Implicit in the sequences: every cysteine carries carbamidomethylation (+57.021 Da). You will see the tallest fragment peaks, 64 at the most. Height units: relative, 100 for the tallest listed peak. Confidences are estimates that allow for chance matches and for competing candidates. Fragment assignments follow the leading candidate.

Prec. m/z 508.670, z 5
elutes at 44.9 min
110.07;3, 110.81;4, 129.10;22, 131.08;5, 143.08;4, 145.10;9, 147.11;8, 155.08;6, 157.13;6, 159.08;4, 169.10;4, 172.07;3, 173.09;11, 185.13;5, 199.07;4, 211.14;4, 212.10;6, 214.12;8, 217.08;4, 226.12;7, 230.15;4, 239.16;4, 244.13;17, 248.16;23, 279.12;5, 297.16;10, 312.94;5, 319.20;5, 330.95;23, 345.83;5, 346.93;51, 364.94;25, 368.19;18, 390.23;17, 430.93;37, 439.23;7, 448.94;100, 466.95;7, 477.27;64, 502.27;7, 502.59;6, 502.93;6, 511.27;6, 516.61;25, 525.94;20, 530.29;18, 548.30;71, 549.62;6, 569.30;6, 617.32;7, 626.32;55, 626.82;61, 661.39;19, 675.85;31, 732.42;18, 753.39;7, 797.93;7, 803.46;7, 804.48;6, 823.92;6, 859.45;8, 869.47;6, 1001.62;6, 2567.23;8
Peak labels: 147.11 = y1 | 248.16 = y2 | 319.20 = y3 | 390.23 = y4 | 477.27 = y5 | 548.30 = y6 | 661.39 = y7 | 732.42 = y8 | 803.46 = y9 | 129.10 = b2++ | 569.30 = b10++ | 626.32 = b11++ | 675.85 = b12++ | 230.15 = y2-H2O | 530.29 = y6-H2O | 617.32 = b11-H2O++ | 823.92 = b16-H2O++ | 859.45 = b17-H2O++ | 131.08 = internal AS-CO | 143.08 = internal AA | 145.10 = internal AT-CO | 155.08 = internal AT-H2O | 157.13 = internal AL-CO | 159.08 = internal AS | 172.07 = internal GN | 173.09 = internal AT | 185.13 = internal AL | 199.07 = internal SE-H2O | 214.12 = internal NV | 217.08 = internal SE | 226.12 = internal ATA-H2O | 244.13 = internal ATA | 110.07 = H immonium | 626.82 = b11++ 13C
Best hit: KKVEHEISEGNVATAAAAALASAATK picked at isotope +1 (confidence 75%) / KKVEHEISEGN[Deamidated]VATAAAAALASAATK (confidence 15%)
Source protein: SWI/SNF complex subunit SMARCC1 (SMARCC1, Q92922)
Position in protein: 855-880
Species: Homo sapiens
Precursor neutral mass: 2538.314 Da (M+1 peak)

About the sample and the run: The sample originates from Homo sapiens. Digested with trypsin. Method used for fragmentation: HCD.